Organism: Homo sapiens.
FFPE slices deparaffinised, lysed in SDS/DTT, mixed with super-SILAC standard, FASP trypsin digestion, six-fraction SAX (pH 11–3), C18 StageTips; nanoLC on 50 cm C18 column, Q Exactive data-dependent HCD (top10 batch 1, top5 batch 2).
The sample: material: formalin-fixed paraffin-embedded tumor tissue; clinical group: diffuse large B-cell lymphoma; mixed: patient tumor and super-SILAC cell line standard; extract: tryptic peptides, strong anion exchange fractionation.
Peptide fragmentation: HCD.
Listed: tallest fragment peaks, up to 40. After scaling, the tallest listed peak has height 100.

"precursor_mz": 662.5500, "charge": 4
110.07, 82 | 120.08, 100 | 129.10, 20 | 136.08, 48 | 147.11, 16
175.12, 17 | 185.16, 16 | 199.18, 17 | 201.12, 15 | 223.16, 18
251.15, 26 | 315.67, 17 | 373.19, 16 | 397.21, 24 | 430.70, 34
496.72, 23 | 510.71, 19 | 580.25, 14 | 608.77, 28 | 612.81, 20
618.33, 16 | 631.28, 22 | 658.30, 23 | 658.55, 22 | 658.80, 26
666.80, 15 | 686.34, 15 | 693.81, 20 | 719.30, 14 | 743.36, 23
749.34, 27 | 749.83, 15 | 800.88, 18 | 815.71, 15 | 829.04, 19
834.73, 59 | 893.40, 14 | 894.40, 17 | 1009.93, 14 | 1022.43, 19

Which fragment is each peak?
y1 = 175.12, y5 = 618.33, y7 = 893.40, y8 = 1022.43, y9^2+ = 580.25, y10^2+ = 608.77, y11^2+ = 658.30, y12^2+ = 693.81, y15^2+ = 894.40, b2 = 251.15, b5^2+ = 315.67, b6^2+ = 373.19, b7^2+ = 430.70, b8^2+ = 510.71, b10^2+ = 631.28, b11^2+ = 666.80, y13-NH3^2+ = 749.34, a2 = 223.16, imm. H = 110.07

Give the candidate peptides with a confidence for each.
1. HLEIHDDC(+57.02)LQAVGHEC(+57.02)DC(+57.02)GLLR (99%)

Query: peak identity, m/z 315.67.
m/z 315.67 corresponds to b5^2+, i.e. the first 5 residues (HLEIH), charge 2+.

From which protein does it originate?
Diacylglycerol kinase alpha (DGKA, P23743), residues 304 to 325.

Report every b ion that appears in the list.
b2, b5, b6, b7, b8, b10 and b11.